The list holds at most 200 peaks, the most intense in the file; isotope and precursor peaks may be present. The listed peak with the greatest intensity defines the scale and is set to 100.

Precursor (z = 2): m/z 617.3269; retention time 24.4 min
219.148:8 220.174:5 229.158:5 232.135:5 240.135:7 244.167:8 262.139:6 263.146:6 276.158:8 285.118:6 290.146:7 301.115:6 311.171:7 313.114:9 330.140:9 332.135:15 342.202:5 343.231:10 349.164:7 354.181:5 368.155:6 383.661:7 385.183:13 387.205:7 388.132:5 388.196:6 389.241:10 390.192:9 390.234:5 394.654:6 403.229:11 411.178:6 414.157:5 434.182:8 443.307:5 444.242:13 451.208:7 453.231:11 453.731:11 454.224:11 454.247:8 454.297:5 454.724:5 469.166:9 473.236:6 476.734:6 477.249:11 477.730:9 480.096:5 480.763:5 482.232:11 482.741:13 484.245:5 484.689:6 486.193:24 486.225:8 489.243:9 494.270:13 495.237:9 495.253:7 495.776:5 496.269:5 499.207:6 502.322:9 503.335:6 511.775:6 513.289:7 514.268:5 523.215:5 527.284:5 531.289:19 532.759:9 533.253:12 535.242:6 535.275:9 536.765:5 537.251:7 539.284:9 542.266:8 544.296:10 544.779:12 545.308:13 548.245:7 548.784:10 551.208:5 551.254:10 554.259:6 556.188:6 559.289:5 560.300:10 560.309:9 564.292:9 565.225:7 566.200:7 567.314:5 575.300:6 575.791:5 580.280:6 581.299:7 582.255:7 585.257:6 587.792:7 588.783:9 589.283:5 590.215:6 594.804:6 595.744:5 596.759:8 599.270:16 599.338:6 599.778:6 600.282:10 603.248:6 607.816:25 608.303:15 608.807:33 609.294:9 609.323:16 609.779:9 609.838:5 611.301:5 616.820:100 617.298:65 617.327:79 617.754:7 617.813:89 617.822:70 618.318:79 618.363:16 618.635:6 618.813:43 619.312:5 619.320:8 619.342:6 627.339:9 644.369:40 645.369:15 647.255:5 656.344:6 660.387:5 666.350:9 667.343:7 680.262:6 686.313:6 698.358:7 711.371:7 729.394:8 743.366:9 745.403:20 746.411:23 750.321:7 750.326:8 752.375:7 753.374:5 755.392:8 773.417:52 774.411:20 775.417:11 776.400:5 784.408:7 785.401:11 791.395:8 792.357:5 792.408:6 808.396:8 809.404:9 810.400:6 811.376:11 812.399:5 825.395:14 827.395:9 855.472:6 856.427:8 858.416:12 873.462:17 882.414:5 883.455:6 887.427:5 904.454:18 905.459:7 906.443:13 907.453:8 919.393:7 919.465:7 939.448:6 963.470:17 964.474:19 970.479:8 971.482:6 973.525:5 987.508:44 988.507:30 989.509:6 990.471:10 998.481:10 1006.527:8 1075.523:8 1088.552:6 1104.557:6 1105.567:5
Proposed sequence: FVNQQDILEK - near certain
Bonds covered: 6 of 9
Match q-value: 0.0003
Residues the ladder does not order: F1-V2, Q5-D6, E9-K10
Annotation: 617.327 = parent++ | 987.508 = y8 | 608.807 = parent-NH3++ | 988.507 = y8 iso1 | 745.403 = y6 | 873.462 = y7 | 389.241 = y3 | 600.282 = b5-NH3 | 489.243 = b4 | 535.275 = y9-NH3++ | 827.395 = b7-H2O | 502.322 = y4 | 856.427 = y7-NH3 | 970.479 = y8-NH3 | 219.148 = a2 | 276.158 = y2 | 599.338 = y5-H2O | 971.482 = y8-NH3 iso1 | 989.509 = y8 iso2
Likely also present: GTGNMELQLDR [z=2] - 290.146 = y2 | 330.140 = b4 | 403.229 = y3 | 531.289 = y4 | 644.369 = y5 | 773.417 = y6 | 904.454 = y7 | 1075.523 = y9

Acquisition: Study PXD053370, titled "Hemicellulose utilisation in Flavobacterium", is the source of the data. The sample comes from Flavobacterium sp. F52. Conditions of this sample: strain: DSM2064 (UW101); material: whole cells; medium: minimal A medium with xyloglucan. The protein sample was treated with trypsin for digestion. Instrument = Orbitrap Fusion.